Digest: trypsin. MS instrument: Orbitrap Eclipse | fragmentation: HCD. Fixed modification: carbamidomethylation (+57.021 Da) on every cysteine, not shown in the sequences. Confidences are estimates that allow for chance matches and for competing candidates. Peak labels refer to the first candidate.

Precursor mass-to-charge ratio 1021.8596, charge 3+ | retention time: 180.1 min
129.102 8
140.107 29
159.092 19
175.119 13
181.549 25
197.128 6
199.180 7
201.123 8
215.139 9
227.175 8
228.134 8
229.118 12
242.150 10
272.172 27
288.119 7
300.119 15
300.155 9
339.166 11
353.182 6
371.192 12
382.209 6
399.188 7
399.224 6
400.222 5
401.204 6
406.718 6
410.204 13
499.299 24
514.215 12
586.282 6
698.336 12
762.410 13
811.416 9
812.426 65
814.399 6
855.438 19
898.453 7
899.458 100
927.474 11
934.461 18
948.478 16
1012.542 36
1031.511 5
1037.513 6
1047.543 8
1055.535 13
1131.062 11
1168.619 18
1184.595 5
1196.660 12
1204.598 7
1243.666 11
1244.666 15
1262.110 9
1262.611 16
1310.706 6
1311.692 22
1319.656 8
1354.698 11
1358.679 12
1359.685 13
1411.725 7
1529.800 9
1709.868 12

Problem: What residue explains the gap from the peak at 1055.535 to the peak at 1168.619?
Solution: For a gap of 113.084, the match is leucine or isoleucine (L/I), with residue mass 113.084.

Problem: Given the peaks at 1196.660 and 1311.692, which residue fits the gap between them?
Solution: Observed difference: 115.032. Matching residue: aspartate (D). Residue mass: 115.027.

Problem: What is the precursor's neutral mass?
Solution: That works out to 3062.557 Da: (m/z − 1.00728) × 3.

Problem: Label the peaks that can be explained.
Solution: 159.092 is imm. W | 175.119 is y(1) | 201.123 is a(2) | 228.134 is NL internal | 229.118 is b(2) | 242.150 is QL internal | 272.172 is y(2) | 300.119 is PSD internal | 300.155 is DK[Propionyl] internal | 399.188 is PSDV internal | 399.224 is VDK[Propionyl] internal | 406.718 is y(7) 2+ | 499.299 is y(4) | 514.215 is PSDVD internal | 698.336 is PSDVDK[Propionyl] internal | 812.426 is y(7) | 814.399 is b(7) | 855.438 is y(15) 2+ | 899.458 is y(8) | 927.474 is b(8) | 948.478 is y(16) 2+ | 1012.542 is y(9) | 1055.535 is b(9) | 1168.619 is b(10) | 1196.660 is y(10) | 1311.692 is y(11) | 1354.698 is b(11) | 1709.868 is y(15)

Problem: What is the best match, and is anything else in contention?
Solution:
* VELSEQQLQLWPSDVDK[Propionyl]LSPTDNLPR - 0.90

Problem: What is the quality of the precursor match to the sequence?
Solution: m/z calculated: 1021.8593. Resulting error: +0.3 ppm.

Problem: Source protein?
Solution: 2',3'-cyclic-nucleotide 3'-phosphodiesterase (CNP, P09543, Homo sapiens), residues 300 to 325.

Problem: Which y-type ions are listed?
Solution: y1, y2, y4, y7, y8, y9, y10, y11, y15 and y16.